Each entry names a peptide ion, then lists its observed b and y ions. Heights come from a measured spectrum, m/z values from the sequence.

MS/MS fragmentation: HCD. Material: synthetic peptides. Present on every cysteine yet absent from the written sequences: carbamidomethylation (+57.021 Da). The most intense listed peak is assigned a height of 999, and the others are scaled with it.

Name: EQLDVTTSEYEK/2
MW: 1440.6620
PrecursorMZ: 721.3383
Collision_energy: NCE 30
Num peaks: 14
147.11 60 y1
258.11 529 b2
276.16 60 y2
371.19 40 b3
439.22 190 y3
486.22 70 b4
568.26 100 y4
585.29 20 b5
655.29 190 y5
756.34 300 y6
857.39 999 y7
956.46 350 y8
1071.48 599 y9
1184.57 549 y10

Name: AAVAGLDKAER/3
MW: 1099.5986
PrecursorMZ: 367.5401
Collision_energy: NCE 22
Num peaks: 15
143.08 140 b2
175.12 20 y1
242.15 50 b3
309.66 20 y5(2+)
366.21 30 y6(2+)
375.20 30 y3
394.72 300 y7(2+)
430.24 789 y8(2+)
479.77 999 y9(2+)
503.29 40 y4
515.29 330 y10(2+)
618.32 80 y5
731.40 10 y6
788.43 80 y7
859.46 50 y8

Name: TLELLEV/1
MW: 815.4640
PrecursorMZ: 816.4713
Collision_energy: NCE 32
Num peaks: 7
215.14 539 b2
247.13 50 y2
344.18 999 b3
360.21 50 y3
457.27 480 b4
570.35 80 b5
699.39 30 b6

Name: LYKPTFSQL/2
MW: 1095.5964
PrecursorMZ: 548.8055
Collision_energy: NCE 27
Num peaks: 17
132.10 260 y1
260.16 160 y2
277.15 370 b2
347.19 70 y3
375.71 50 b6(2+)
405.25 110 b3
410.73 40 y7(2+)
419.23 100 b7(2+)
483.26 230 b8(2+)
494.26 40 y4
603.35 90 b5
692.36 539 y6
750.42 340 b6
820.46 999 y7
837.45 340 b7
965.51 380 b8
983.52 380 y8

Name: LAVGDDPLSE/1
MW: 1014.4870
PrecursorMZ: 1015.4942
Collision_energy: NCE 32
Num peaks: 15
148.06 40 y1
185.13 410 b2
235.09 290 y2
284.20 110 b3
341.22 40 b4
348.18 100 y3
445.23 999 y4
456.25 90 b5
560.26 70 y5
571.27 130 b6
668.33 70 b7
732.30 10 y7
781.41 50 b8
831.37 50 y8
868.44 10 b9

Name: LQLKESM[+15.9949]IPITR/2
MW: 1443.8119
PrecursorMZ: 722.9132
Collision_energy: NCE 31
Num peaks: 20
175.12 127 y1
242.15 999 b2
276.17 48 y2
355.23 206 b3
389.25 32 y3
483.33 32 b4
486.30 523 y4
545.80 285 y9(2+)
599.39 111 y5
602.34 428 y10(2+)
612.37 159 b5
666.37 95 y11(2+)
699.40 32 b6
746.42 79 y6
833.45 349 y7
846.44 32 b7
959.52 48 b8
962.50 555 y8
1090.59 285 y9
1203.68 301 y10

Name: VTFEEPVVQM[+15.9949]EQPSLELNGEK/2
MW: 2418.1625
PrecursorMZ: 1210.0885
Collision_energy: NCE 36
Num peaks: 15
147.11 60 y1
201.12 150 b2
333.18 250 y3
447.22 340 y4
477.23 100 b4
560.30 310 y5
606.28 50 b5
689.35 270 y6
703.33 60 b6
802.43 180 y7
889.46 60 y8
986.52 999 y9
1114.57 50 y10
1243.62 100 y11
1390.65 60 y12

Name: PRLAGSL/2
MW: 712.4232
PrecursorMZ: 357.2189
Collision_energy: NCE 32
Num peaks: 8
132.10 999 y1
219.13 280 y2
254.16 500 b2
367.25 150 b3
438.28 230 b4
495.30 949 b5
582.34 759 b6
616.38 90 y6

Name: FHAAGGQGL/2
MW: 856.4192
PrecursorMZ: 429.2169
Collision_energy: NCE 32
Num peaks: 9
132.10 889 y1
189.12 999 y2
285.13 949 b2
356.17 749 b3
427.21 300 b4
484.23 190 b5
541.25 559 b6
669.31 250 b7
726.33 260 b8

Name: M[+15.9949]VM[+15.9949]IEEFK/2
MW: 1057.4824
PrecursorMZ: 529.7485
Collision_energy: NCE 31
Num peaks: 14
147.11 330 y1
247.11 320 b2
294.18 809 y2
394.15 270 b3
406.70 70 y6(2+)
423.22 230 y3
456.23 180 y7(2+)
507.23 70 b4
552.27 380 y4
636.27 40 b5
665.35 539 y5
765.32 50 b6
812.39 999 y6
911.45 160 y7

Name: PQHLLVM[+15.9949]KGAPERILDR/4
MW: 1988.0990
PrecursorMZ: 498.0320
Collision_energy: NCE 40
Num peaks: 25
175.12 999 y1
226.12 190 b2
238.63 30 b4(2+)
290.15 40 y2
295.18 40 b5(2+)
336.71 90 y5(2+)
363.18 300 b3
385.56 20 y10(3+)
401.23 20 y6(2+)
403.23 50 y3
434.57 20 y11(3+)
449.76 140 y7(2+)
476.26 230 b4
482.28 20 b8(2+)
485.28 90 y8(2+)
505.29 10 y13(3+)
513.79 519 y9(2+)
516.31 80 y4
577.84 210 y10(2+)
589.35 140 b5
651.35 30 y11(2+)
672.42 10 y5
688.41 20 b6
882.50 60 y15(2+)
898.51 10 y7

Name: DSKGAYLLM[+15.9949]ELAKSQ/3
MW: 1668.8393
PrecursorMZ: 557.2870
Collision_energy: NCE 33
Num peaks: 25
147.08 709 y1
166.08 80 b3(2+)
203.07 20 b2
234.11 180 y2
273.67 20 y5(2+)
311.65 20 b6(2+)
331.16 50 b3
362.20 310 y3
368.19 90 b7(2+)
411.70 180 y7(2+)
424.73 90 b8(2+)
433.24 559 y4
459.22 140 b5
468.25 60 y8(2+)
498.25 90 b9(2+)
546.32 330 y5
562.77 40 b10(2+)
622.28 579 b6
675.37 400 y6
735.37 999 b7
822.40 350 y7
848.45 350 b8
935.49 40 y8
995.49 20 b9
1124.53 50 b10